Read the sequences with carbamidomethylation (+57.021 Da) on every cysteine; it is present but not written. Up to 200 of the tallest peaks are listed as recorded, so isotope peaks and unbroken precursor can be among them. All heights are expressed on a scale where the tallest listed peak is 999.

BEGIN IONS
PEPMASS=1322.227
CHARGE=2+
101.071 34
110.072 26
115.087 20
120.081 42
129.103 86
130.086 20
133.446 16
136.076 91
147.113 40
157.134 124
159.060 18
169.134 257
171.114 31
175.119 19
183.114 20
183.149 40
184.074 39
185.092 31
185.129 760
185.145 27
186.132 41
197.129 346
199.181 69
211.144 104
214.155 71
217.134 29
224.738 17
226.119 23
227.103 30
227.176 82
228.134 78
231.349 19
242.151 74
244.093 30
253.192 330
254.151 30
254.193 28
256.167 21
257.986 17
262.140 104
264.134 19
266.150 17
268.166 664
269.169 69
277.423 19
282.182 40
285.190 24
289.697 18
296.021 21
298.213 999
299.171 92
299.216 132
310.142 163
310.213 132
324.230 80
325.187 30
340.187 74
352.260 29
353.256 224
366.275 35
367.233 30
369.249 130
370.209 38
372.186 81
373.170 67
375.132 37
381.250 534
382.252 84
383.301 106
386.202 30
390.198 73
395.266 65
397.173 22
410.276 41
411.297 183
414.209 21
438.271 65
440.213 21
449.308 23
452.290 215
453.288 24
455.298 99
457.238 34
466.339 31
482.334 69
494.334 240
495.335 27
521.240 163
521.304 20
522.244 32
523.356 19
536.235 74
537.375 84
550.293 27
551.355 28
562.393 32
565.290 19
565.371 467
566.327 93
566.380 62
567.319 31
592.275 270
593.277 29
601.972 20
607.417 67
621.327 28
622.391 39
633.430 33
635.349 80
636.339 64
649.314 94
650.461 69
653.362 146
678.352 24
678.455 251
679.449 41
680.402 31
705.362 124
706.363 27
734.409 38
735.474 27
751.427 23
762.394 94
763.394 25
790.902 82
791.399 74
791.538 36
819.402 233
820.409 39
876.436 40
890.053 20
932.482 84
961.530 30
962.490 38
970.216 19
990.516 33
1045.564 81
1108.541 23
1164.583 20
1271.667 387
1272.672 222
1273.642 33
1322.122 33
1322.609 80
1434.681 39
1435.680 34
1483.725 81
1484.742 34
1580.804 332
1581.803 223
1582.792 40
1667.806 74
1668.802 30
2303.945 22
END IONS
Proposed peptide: IALLPVALGQSPPDPELINLAMQDK, probability 99%
PTMs: none; Elemental formula: C119H199N29O36S; Calculated monoisotopic mass: 2642.4353 Da; Explained intensity: 58%; Cleavages seen: 17 of 24; From protein: Homoserine kinase (thr-4, Q1K791); Residues: 252-276; Observed mass: 2642.439 Da; Residues the ladder does not order: I1-A2, P5-V6, G9-S11, P12-D14, P15-E16
Fragment annotation: 147.11 y1, 262.14 y2, 390.20 y3, 521.24 y4, 592.28 y5, 705.36 y6, 819.40 y7, 932.48 y8, 1045.56 y9, 1271.67 y11, 1580.80 y14, 790.90 y14++, 185.13 b2, 298.21 b3, 411.30 b4, 607.42 b6, 678.46 b7, 791.54 b8, 129.10 y1-H2O, 130.09 y1-NH3, 372.19 y3-H2O, 373.17 y3-NH3, 157.13 a2, 383.30 a4, 650.46 a7, 242.15 ALG internal, 268.17 PVA internal, 299.17 LGQ internal, 310.14 PPD internal, 310.21 LPV internal, 324.23 LLP internal, 340.19 PEL internal, 370.21 ALGQ internal, 375.13 MQD internal, 381.25 LPVA internal, 386.20 LGQS internal, 395.27 ALLP internal, 397.17 SPPD internal, 438.27 PVALG internal, 536.24 PPDPE internal, 566.33 PVALGQ internal, 680.40 PELINL internal, 101.07 immonium Q, 186.13 b2 isotope, 269.17 PVA internal isotope, 299.22 b3 isotope, 382.25 LPVA internal isotope, 522.24 y4 isotope, 593.28 y5 isotope, 706.36 y6 isotope, 791.40 y14++ isotope, 820.41 y7 isotope, 1272.67 y11 isotope, 1581.80 y14 isotope

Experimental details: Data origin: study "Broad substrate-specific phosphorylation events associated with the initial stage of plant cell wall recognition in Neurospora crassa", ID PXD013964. The sample is from Neurospora crassa. The sample: strain: FGSC 2489; genotype: wild type; medium: Vogel's salts, pre-grown on 2% sucrose; treatment: D-galacturonic acid + L-rhamnose; dose: 1 mM each; time: 2 minute. Enzyme: trypsin. The mass spectrometer used for acquisition was Q Exactive.